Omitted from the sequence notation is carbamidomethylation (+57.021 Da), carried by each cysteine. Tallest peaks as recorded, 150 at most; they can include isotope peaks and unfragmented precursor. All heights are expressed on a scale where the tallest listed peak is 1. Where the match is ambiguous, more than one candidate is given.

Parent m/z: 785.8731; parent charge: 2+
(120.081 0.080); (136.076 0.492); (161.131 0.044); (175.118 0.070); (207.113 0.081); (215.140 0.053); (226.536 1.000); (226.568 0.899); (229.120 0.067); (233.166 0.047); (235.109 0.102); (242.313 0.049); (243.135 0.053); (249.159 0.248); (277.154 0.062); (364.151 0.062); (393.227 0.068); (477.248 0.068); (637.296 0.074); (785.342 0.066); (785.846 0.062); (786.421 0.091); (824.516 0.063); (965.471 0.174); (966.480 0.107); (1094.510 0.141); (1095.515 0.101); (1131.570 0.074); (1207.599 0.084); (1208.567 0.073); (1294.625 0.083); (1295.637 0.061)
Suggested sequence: YAELESQLEDFAR - almost certain, 99%
Modifications: none
Backbone bonds with an ion: 7 of 12
From protein: Pre-mRNA-splicing factor CLF1 (FOMPIDRAFT_1026325, S8DKH7)
Measured neutral mass: 1569.732 Da
Residues the ladder does not order: Y1-A2, S6-L8, E9-D10, F11-A12
Fragment matches: 120.081 [imm F]; 136.076 [imm Y]; 175.118 [y(1)]; 207.113 [a(2)]; 235.109 [b(2)]; 364.151 [b(3)]; 393.227 [y(3)]; 637.296 [y(5)]; 965.471 [y(8)]; 966.480 [y(8) isotope]; 1094.510 [y(9)]; 1095.515 [y(9) isotope]; 1207.599 [y(10)]

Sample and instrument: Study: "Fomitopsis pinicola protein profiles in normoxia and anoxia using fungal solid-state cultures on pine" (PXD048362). Species of origin: Fomitopsis pinicola. The peptides come from proteins digested with trypsin. Spectra from Orbitrap Exploris 480.